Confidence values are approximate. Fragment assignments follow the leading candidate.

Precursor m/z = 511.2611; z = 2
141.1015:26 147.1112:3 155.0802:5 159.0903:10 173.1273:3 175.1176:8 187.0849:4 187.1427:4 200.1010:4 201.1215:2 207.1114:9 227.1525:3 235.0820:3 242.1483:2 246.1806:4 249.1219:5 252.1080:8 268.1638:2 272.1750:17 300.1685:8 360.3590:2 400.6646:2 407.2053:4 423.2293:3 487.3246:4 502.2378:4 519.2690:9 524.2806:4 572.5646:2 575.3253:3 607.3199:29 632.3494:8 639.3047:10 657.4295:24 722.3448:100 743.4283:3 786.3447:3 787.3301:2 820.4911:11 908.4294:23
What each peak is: 159.0903 = immonium W; 173.1273 = SI-CO internal; 175.1176 = y1; 201.1215 = SI internal; 272.1750 = a2; 300.1685 = b2; 407.2053 = y3; 607.3199 = y5; 722.3448 = y6; 908.4294 = y7
Top candidate: LWDSIMTR
How sure: 0.99
Modified residues: none
Precursor mass error: +1.4 ppm
Explained intensity: 54%
Backbone bonds with an ion: 5 of 7
Observed mass: 1020.508 Da

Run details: Sample species: Homo sapiens. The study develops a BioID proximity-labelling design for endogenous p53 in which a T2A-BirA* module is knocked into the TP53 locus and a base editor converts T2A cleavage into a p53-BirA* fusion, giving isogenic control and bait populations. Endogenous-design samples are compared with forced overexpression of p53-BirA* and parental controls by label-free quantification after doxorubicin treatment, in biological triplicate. Conditions of this sample: strain: HCT116; material: cells; treatment: doxorubicin and biotin; dose: doxorubicin 1 µM; biotin 50 µM; time: 24 h; medium: McCoy's 5A with dialyzed FBS; extract: streptavidin enrichment of biotinylated proteins. Proteolysis was carried out with trypsin. The data come from Q Exactive. The peak lists were processed by MaxQuant, which moves fragments of known charge to their 1+ m/z.